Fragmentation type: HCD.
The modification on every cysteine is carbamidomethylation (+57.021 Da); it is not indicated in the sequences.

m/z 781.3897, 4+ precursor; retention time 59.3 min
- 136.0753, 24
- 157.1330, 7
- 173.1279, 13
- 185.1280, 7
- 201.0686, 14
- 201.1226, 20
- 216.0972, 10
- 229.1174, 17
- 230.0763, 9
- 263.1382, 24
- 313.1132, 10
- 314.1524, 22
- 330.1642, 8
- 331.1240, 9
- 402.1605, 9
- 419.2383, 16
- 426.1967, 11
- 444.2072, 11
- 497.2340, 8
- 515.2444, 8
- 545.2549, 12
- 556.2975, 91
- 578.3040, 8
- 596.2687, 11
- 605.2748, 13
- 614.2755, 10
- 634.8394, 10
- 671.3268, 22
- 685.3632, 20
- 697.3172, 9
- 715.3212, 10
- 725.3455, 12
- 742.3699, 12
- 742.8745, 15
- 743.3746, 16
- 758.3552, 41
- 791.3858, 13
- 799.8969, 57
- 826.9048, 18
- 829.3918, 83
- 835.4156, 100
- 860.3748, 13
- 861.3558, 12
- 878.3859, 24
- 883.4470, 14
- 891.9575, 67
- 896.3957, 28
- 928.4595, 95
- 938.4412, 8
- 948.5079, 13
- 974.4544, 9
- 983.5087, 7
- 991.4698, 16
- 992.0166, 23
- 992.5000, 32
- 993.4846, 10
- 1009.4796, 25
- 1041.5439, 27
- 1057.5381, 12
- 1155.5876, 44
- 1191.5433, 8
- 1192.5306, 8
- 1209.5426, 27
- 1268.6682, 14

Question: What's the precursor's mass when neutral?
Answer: Evaluating 4 × (m/z − 1.00728) gives 3121.530 Da.

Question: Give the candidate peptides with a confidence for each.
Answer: LDTNTSTYLMSLLANDTLNIVASDHRPF
Confidence: secure, 99%

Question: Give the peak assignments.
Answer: [(136.0753, "imm. Y"), (157.1330, "LA-CO internal"), (185.1280, "LA internal"), (201.1226, "a2"), (216.0972, "TN internal"), (229.1174, "b2"), (230.0763, "ND internal"), (263.1382, "y2"), (313.1132, "DTN-H2O internal"), (330.1642, "b3"), (331.1240, "DTN internal"), (402.1605, "ANDT internal"), (419.2383, "y3"), (426.1967, "b4-H2O"), (444.2072, "b4"), (545.2549, "b5"), (556.2975, "y4"), (614.2755, "b6-H2O"), (634.8394, "y11^2"), (671.3268, "y5"), (685.3632, "y12^2"), (715.3212, "b7-H2O"), (742.8745, "y13^2"), (743.3746, "y13^2 13C"), (758.3552, "y6"), (791.3858, "y14-NH3^2"), (799.8969, "y14^2"), (826.9048, "y15-NH3^2"), (829.3918, "y7"), (835.4156, "y15^2"), (878.3859, "b8-H2O"), (883.4470, "y16-NH3^2"), (891.9575, "y16^2"), (896.3957, "b8"), (928.4595, "y8"), (948.5079, "y17^2"), (983.5087, "y18-NH3^2"), (991.4698, "b9-H2O"), (992.0166, "y18^2"), (1009.4796, "b9"), (1041.5439, "y9"), (1057.5381, "y19^2"), (1155.5876, "y10"), (1209.5426, "b11-H2O"), (1268.6682, "y11")]